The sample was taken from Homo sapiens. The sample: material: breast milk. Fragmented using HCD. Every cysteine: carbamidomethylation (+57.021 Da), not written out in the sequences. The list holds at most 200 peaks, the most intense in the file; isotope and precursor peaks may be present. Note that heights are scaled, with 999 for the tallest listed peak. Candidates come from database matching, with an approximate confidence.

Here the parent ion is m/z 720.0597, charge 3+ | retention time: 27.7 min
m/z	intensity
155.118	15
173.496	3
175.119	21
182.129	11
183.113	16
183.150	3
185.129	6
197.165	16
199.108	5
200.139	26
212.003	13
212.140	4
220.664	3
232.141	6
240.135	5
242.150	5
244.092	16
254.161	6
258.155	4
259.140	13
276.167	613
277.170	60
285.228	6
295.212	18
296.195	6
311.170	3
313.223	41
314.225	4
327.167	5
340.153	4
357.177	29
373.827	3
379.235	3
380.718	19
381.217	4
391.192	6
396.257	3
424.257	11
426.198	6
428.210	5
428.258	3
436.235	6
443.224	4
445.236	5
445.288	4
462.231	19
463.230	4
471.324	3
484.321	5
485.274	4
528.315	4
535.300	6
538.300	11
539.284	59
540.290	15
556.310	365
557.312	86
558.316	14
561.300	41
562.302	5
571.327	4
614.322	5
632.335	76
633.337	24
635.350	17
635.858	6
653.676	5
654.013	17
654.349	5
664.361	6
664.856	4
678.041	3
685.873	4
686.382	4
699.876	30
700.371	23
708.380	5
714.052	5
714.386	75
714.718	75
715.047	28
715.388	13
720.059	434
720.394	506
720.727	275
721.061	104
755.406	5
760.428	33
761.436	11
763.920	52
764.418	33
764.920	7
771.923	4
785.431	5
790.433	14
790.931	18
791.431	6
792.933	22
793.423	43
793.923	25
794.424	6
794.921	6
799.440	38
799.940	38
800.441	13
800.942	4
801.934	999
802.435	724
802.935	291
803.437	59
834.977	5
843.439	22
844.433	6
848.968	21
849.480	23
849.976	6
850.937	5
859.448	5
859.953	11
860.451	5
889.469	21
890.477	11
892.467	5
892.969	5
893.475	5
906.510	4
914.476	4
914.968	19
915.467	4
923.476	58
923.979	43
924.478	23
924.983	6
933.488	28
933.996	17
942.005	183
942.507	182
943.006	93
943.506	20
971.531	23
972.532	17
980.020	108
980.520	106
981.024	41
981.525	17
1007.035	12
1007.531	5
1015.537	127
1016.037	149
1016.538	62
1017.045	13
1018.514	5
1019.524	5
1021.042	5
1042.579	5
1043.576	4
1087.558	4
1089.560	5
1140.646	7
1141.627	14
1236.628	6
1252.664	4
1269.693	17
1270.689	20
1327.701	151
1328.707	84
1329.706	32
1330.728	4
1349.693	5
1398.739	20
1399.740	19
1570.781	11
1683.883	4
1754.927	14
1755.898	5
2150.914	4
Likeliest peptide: KAIQDPRLFAEEKAVADTR
Match probability: 99%
Theoretical neutral mass: 2157.1542 Da
Matched intensity: 91%
Bond coverage: 16 of 18
Taxon: Homo sapiens
Precursor neutral mass: 2157.157 Da
Order not shown by the fragments: P6-L8
What each peak is: y1 (175.119), b2-H2O (182.129), b2-NH3 (183.113), internal AI (185.129), b2 (200.139), b4-H2O 2+ (212.140), internal IQ (242.150), internal QD (244.092), internal PR (254.161), y2-H2O (258.155), y2-NH3 (259.140), y2 (276.167), y2 iso1 (277.170), a3 (285.228), b3-H2O (295.212), b3-NH3 (296.195), b3 (313.223), b3 iso1 (314.225), internal IQD (357.177), y7 2+ (380.718), y7 2+ iso1 (381.217), y3 (391.192), b4-NH3 (424.257), y8-H2O 2+ (436.235), y8 2+ (445.236), y4 (462.231), a5 (528.315), b5-H2O (538.300), b5-NH3 (539.284), b5-NH3 iso1 (540.290), b5 (556.310), b5 iso1 (557.312), b5 iso2 (558.316), y5 (561.300), y5 iso1 (562.302), y6-H2O (614.322), y6 (632.335), y6 iso1 (633.337), b11 2+ (635.350), b11 2+ iso1 (635.858), b12 2+ (699.876), b12 2+ iso1 (700.371), precursor-H2O 3+ (714.052), precursor-NH3 3+ (714.386), precursor-NH3 3+ iso1 (714.718), precursor-NH3 3+ iso2 (715.047), precursor-NH3 3+ iso3 (715.388), precursor 3+ (720.059), precursor 3+ iso1 (720.394), precursor 3+ iso2 (720.727), precursor 3+ iso3 (721.061), b13-NH3 2+ (755.406), y7 (760.428), y7 iso1 (761.436), b13 2+ (763.920), b13 2+ iso1 (764.418), b13 2+ iso2 (764.920), b14-H2O 2+ (790.433), b14-NH3 2+ (790.931), b14-NH3 2+ iso1 (791.431), y14-H2O 2+ (792.933), y14-NH3 2+ (793.423), y14-NH3 2+ iso1 (793.923), y14-NH3 2+ iso2 (794.424), y14-NH3 2+ iso3 (794.921), b14 2+ (799.440), b14 2+ iso1 (799.940), b14 2+ iso2 (800.441), b14 2+ iso3 (800.942), y14 2+ (801.934), y14 2+ iso1 (802.435), y14 2+ iso2 (802.935), y14 2+ iso3 (803.437), b15 2+ (848.968), y15-NH3 2+ (850.937), y15 2+ (859.448), y15 2+ iso1 (859.953), y15 2+ iso2 (860.451), y8 (889.469), y8 iso1 (890.477), y16-H2O 2+ (914.476), y16-NH3 2+ (914.968), y16-NH3 2+ iso1 (915.467), y16 2+ (923.476), y16 2+ iso1 (923.979), y16 2+ iso2 (924.478), y16 2+ iso3 (924.983), b17-NH3 2+ (933.488), b17-NH3 2+ iso1 (933.996), b17 2+ (942.005), b17 2+ iso1 (942.507), b17 2+ iso2 (943.006), b17 2+ iso3 (943.506), y17 2+ (980.020), y17 2+ iso1 (980.520), y17 2+ iso2 (981.024), y17 2+ iso3 (981.525), y18 2+ (1015.537), y18 2+ iso1 (1016.037), y18 2+ iso2 (1016.538), y18 2+ iso3 (1017.045), y9 (1018.514), y9 iso1 (1019.524), y10 (1089.560), b10 (1140.646), y11 (1236.628), b11-NH3 (1252.664), b11 (1269.693), b11 iso1 (1270.689), b12 (1398.739), b12 iso1 (1399.740)